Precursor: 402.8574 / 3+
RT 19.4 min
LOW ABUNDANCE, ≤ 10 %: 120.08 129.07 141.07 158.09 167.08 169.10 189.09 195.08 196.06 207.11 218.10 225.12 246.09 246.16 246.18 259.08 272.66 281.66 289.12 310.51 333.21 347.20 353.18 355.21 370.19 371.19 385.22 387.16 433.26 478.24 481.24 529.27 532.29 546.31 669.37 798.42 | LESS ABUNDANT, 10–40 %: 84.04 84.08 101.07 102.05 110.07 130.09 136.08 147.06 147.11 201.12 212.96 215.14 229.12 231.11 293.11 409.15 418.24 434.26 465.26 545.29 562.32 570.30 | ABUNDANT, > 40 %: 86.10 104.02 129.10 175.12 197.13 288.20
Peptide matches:
1) C[Propionamide]AYEVSQAHK (prob. 99%)
Modifications: propionamide on C1 | Chemical formula: C51H79N15O17S | Calculated monoisotopic mass: 1205.5499 Da | Precursor mass error: +0.4 ppm | Cleavages seen: 6 of 9 | Protein: Syntaxin-binding protein 3 (STXBP3, A3KMZ0) | Location: 546-555 | Observed mass: 1205.550 Da | Residues the ladder does not order: C1-A2, S6-Q7, A8-H9
Identified fragments: 84.04 imm. E-H2O, 84.08 imm. K-NH3, 101.07 imm. Q, 102.05 imm. E, 110.07 imm. H, 129.10 y1-H2O, 130.09 y1-NH3, 136.08 imm. Y, 147.06 a1, 147.11 y1, 218.10 a2, 246.09 b2, 355.21 y3, 409.15 b3, 481.24 y8²⁺, 570.30 y5, 669.37 y6, 798.42 y7

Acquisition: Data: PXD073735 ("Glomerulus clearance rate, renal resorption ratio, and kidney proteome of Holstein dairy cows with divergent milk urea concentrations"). Source organism: Bos taurus. Conditions of this sample: strain: German Holstein; material: kidney cortex and medulla; medium: total mixed ration, 15% crude protein. Digested with trypsin. Data acquired on Q Exactive HF.